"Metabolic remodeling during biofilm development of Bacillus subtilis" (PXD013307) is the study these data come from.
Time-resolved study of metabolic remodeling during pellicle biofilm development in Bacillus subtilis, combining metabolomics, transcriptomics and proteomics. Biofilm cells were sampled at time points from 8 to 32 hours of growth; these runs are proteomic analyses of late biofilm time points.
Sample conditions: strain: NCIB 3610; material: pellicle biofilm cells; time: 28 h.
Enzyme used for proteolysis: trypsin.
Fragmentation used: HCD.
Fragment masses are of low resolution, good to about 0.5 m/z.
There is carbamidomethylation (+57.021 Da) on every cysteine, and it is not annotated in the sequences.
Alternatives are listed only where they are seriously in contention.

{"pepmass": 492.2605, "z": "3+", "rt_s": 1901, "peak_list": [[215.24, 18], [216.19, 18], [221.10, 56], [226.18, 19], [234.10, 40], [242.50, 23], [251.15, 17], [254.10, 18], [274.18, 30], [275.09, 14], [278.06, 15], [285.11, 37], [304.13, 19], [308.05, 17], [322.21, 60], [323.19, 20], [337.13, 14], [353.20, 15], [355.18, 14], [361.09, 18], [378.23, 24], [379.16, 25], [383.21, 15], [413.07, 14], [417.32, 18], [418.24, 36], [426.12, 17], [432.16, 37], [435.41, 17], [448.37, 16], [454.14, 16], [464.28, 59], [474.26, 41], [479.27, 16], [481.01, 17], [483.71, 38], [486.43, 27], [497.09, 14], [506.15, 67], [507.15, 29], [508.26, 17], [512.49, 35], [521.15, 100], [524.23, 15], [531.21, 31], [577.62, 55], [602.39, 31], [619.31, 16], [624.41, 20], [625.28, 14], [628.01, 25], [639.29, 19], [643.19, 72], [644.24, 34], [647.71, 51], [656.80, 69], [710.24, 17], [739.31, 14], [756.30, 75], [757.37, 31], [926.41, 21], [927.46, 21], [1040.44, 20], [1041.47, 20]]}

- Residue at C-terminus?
  It is lysine (K).

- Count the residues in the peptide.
  The peptide has 15 residues.

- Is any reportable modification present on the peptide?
  No, nothing to report.

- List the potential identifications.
  * YGTLNGIIHGAGSSK	very high

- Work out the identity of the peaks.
  234.10 -> y2, 378.23 -> y4, 506.15 -> y6, 643.19 -> y7, 215.24 -> y7^3, 756.30 -> y8, 435.41 -> y9^2, 926.41 -> y10, 1040.44 -> y11, 521.15 -> y11^2, 628.01 -> y13^2, 656.80 -> y14^2, 221.10 -> b2, 361.09 -> y4-17, 531.21 -> b5-18, 322.21 -> y7^2 or b3, 577.62 -> y12^2 or b12^2, 486.43 -> precursor-18^3, 507.15 -> y6 13C, 644.24 -> y7 13C, 757.37 -> y8 13C

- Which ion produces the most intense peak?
  That peak, m/z 521.15, is y11^2: the last 11 residues (NGIIHGAGSSK), charge 2+.

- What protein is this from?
  Polyketide synthase PksJ (pksJ, P40806), residues 2928 to 2942.

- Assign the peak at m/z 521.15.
  You are looking at y11^2 at m/z 521.15, which corresponds to the last 11 residues (NGIIHGAGSSK), charge 2+.

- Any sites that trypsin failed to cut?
  None present.